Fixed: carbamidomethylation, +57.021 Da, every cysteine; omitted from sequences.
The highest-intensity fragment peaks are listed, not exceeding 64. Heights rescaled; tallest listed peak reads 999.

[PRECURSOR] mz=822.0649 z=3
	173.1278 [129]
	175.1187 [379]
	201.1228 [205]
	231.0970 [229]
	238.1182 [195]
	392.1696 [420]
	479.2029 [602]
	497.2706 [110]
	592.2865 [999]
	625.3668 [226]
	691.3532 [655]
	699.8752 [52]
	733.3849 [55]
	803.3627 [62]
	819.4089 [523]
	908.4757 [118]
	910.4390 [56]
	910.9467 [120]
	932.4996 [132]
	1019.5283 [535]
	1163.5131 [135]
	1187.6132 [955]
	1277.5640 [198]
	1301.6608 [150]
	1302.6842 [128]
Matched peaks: internal SL-CO = 173.1278; y1 = 175.1187; internal SL = 201.1228; b2 = 231.0970; y3 = 392.1696; y4 = 479.2029; internal PASLQ = 497.2706; y5 = 592.2865; y6 = 691.3532; b8-H2O = 803.3627; y7 = 819.4089; y8 = 932.4996; y9 = 1019.5283; b11 = 1163.5131; y11 = 1187.6132; b12 = 1277.5640; y12 = 1301.6608
Proposed sequence: TEEGGSFLDNINPASLQVLSGCR (high, 99%)
Formula: C103H166N30O38S | Calculated mass: 2463.1700 Da | Error: +1.2 ppm | Intensity explained: 87% | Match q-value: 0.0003 | Precursor neutral mass: 2463.173 Da | Residues the ladder does not order: T1-E2, E3-I11, P13-A14, G21-C22

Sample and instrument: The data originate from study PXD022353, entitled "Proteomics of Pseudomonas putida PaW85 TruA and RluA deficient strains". The origin of the sample is Pseudomonas putida KT2440. Sample details: strain: PaW85 (KT2440 isogenic); material: whole cells; genotype: truA deletion; medium: M9 glucose + casamino acids; time: mid-log phase. Digestion enzyme: trypsin. Spectra were acquired on LTQ Orbitrap XL.